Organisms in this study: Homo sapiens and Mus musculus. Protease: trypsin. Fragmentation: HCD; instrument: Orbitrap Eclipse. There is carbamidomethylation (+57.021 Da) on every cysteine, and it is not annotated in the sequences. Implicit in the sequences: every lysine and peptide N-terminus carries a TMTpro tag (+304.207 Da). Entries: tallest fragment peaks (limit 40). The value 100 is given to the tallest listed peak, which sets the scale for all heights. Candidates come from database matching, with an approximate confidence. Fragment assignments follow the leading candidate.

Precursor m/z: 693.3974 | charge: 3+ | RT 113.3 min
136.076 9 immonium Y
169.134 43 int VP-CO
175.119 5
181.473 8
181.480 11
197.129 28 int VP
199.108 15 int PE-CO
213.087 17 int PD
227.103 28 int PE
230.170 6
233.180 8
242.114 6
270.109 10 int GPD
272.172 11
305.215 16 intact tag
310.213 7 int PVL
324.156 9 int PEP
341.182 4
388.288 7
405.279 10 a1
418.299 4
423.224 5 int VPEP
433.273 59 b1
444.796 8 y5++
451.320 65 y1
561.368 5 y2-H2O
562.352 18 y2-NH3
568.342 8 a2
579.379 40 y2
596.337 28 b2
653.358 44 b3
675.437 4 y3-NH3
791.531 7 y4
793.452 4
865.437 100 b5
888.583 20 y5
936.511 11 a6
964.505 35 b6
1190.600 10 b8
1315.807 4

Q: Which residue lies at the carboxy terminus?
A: K (lysine).

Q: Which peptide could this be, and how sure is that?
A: QYGPDVPEPVLQK
Probability: 0.99

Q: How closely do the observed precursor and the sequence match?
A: The deviation from the calculated m/z of 693.3974 is -0.1 ppm.

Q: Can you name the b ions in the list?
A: b1, b2, b3, b5, b6 and b8.

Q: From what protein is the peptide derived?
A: von Willebrand factor A domain-containing protein 8 (Vwa8, Q8CC88, Mus musculus), residues 941 to 953.

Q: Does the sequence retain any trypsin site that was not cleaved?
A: There are none.